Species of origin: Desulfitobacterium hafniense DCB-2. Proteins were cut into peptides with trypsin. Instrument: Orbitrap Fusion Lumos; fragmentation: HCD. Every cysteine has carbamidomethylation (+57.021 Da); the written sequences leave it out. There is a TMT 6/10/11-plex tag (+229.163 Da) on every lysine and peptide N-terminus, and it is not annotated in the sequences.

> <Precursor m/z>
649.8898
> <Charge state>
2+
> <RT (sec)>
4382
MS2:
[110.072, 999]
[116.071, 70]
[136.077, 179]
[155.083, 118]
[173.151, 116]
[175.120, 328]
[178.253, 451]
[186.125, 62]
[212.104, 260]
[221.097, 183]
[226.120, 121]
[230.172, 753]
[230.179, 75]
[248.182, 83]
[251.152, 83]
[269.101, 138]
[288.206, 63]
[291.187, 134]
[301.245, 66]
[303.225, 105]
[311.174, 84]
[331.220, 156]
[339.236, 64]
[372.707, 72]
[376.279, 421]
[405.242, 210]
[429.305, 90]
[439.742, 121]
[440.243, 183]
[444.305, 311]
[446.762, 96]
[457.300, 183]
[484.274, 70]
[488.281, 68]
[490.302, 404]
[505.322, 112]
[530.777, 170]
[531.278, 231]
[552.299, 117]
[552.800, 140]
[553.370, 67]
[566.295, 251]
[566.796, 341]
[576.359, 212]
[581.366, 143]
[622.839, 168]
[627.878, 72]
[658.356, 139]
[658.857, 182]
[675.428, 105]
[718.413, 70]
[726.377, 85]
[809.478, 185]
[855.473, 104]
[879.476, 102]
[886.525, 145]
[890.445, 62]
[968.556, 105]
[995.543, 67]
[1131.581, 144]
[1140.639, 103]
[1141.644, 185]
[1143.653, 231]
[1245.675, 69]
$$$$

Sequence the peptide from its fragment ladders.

The precursor ion (m/z 649.8898, charge 2+) has a neutral mass of 1297.765 Da.

From a start of water plus a proton (19.018), the y ions read from the C-terminal end:
y1 175.120: +156.102 = R
y2 288.206: +113.086 = L/I
y4 490.302: +202.096 = maybe A + M, or T + T; order not shown
y6 718.413: +228.111 = maybe D + L/I, or E + V, or M + P; order not shown
y7 855.473: +137.060 = H
y8 968.556: +113.083 = L/I
Step from the last y ion to MH+: 330.22 = T with the terminal +229.16

b series | from N-terminus | start H+ (1.007):
b1 331.220: +330.213 = T with the terminal +229.16
b2 444.305: +113.085 = L/I
b3 581.366: +137.061 = H
b5 809.478: +228.112 = maybe D + L/I, or E + V, or M + P; order not shown

That gives TLH(228.112 Da)(202.096 Da)LR; these steps do not settle the rest. I and L are not distinguished.

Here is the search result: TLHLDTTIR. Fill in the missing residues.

LD weighs 228.111, for the gap of 228.112.
TT weighs 202.095, for the gap of 202.096.
The whole peptide comes to 1297.756 Da, against 1297.765 measured.

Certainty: secure, 99%
Marked peaks: 110.072 is immonium H; 175.120 is y1; 230.172 is cleaved tag; 288.206 is y2; 303.225 is a1; 331.220 is b1; 405.242 is b5^2; 444.305 is b2; 446.762 is b6-H2O^2; 490.302 is y4; 553.370 is a3; 581.366 is b3; 718.413 is y6; 809.478 is b5; 855.473 is y7; 968.556 is y8